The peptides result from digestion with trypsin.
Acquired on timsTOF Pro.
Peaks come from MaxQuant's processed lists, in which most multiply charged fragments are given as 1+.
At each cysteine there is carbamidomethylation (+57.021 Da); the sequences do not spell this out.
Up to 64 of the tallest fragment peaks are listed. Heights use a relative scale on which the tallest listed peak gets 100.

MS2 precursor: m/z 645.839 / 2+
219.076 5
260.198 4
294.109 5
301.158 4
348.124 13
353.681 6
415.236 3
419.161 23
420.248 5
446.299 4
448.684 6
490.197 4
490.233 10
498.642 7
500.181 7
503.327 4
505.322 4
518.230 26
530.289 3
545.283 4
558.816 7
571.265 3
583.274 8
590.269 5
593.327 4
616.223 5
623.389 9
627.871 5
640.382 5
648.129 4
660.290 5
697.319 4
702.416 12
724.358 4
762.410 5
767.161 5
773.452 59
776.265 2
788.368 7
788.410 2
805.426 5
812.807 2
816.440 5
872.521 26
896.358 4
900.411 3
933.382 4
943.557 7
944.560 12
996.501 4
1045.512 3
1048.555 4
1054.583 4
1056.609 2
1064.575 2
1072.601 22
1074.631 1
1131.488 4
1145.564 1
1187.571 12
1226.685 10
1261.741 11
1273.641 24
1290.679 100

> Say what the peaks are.
1290.679	precursor
773.452	y(7)
872.521	y(8)
518.230	b(5)
419.161	b(4)
1072.601	y(10)
348.124	b(3)
702.416	y(6)
490.233	a(5)
943.557	y(9)
788.368	b(8)
219.076	b(2)
1054.583	y(10)-H2O
446.299	y(3)
503.327	y(4)
1045.512	b(10)
571.265	b(6)-H2O

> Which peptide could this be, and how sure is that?
AM[Oxidation]EAVAAQGK[Lactyl]VK (confidence 85%)

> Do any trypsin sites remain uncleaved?
Missed sites: 0.

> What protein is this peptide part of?
Phosphoglycerate mutase 1 (Pgam1, Q9DBJ1), residues 242 to 253.

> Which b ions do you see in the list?
b2, b3, b4, b5, b8 and b10.